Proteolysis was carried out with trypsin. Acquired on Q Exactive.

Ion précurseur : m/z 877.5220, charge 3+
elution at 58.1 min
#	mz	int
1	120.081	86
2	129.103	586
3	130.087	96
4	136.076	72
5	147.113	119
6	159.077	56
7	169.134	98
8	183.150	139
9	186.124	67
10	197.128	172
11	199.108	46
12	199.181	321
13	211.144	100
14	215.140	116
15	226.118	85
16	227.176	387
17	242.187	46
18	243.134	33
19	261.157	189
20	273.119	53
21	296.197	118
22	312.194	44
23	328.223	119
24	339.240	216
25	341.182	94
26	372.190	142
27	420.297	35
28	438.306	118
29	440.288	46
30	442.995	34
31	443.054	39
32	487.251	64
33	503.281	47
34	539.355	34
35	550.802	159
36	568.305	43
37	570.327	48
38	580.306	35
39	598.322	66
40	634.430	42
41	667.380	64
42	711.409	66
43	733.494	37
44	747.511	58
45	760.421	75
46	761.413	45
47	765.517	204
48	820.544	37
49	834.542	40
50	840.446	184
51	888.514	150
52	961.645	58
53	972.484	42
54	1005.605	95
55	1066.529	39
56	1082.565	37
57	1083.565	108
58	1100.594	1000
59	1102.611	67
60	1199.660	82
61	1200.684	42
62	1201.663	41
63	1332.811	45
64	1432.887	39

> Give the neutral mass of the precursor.
M = (m/z − 1.00728) × 3 = 2629.544 Da.

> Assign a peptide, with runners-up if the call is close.
LLTPLKVPVVSANVVPDKGSILENK
Chance of being right: 99%

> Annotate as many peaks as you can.
y_1-H2O	129.103
y_1-NH3	130.087
y_1	147.113
internal-SA	159.077
internal-VP-CO	169.134
internal-PL-CO	183.150
internal-KG	186.124
internal-VP	197.128
internal-TP	199.108
a_2	199.181
internal-PL	211.144
internal-LT	215.140
b_2	227.176
internal-LK	242.187
internal-LE	243.134
y_2	261.157
internal-SAN	273.119
internal-VPV	296.197
internal-LTP	312.194
b_3	328.223
internal-PLK	339.240
internal-PDK	341.182
y_3-H2O	372.190
internal-PLKV	438.306
internal-TPLK	440.288
y_4	503.281
y_10++	550.802
internal-PVVSAN	568.305
internal-PDKGSI	598.322
internal-PLKVPV	634.430
b_7-H2O	747.511
y_7	760.421
b_7	765.517
y_8	888.514
b_9	961.645
y_10-NH3	1083.565
y_10	1100.594
y_11	1199.660
b_13	1332.811

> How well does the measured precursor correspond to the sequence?
The theoretical value, m/z 877.5212, yields a relative error of +0.9 ppm.

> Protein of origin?
NAD nucleotidase (nadN, A0AAE6ISJ6, Treponema phagedenis), residues 140 to 164.

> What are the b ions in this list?
b2, b3, b7, b9 and b13.

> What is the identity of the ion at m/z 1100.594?
That peak, m/z 1100.594, is y_10: the last 10 residues (PDKGSILENK), charge 1+.